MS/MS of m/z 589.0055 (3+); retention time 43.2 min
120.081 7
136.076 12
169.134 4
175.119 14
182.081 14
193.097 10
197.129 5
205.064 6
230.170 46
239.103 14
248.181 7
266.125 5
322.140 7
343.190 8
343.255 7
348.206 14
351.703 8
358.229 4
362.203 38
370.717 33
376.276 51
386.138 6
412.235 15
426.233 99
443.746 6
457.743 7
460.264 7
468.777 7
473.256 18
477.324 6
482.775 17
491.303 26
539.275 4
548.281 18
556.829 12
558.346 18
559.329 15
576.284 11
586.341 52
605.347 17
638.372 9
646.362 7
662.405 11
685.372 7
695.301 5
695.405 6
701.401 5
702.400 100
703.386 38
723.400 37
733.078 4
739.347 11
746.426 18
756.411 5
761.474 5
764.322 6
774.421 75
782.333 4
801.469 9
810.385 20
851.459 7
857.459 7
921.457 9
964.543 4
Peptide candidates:
1) (+229.16)-ENIHQLVPNDK(+229.16) (99%)
Mods: a TMT 6/10/11-plex tag on the N-terminus and a TMT 6/10/11-plex tag on K11; Elemental formula: C72[13C]8H131N19[15N]2O23; Monoisotopic mass: 1763.9936 Da; Error: +0.6 ppm; Intensity explained: 54%; Bond coverage: 9 of 10; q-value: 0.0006; Precursor neutral mass: 1763.995 Da
Fragment assignments:
internal VP-CO: 169.13
internal VP: 197.13
tag ion: 230.17
internal HQ: 266.13
y4-NH3 2+: 343.19
y4 2+: 351.70
b4 2+: 362.20
y1: 376.28
b5 2+: 426.23
b2: 473.26
b6 2+: 482.78
y2: 491.30
a3: 558.35
b3: 586.34
y3: 605.35
y9-NH3 2+: 638.37
y4-NH3: 685.37
a4: 695.41
y4: 702.40
b4: 723.40
y5: 801.47
b5: 851.46
b6: 964.54
Further peaks fit a co-eluting peptide: (+229.16)-SSGDYAPVVGQTK(+229.16), charge 3, m/z 589.66; its peaks: y2 477.32, b4 576.28, y4 662.41, b5 739.35, y5 761.47, b6 810.39

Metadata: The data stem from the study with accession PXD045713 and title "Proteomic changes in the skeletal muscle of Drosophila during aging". Origin (species): Drosophila melanogaster. Recorded for this sample: run type: fraction series; strain: w1118; material: thorax (skeletal muscle), male; mixed conditions: age 1 week and 8 weeks; fraction: 15. The proteins were cleaved with trypsin. Measured on Orbitrap Fusion (HCD).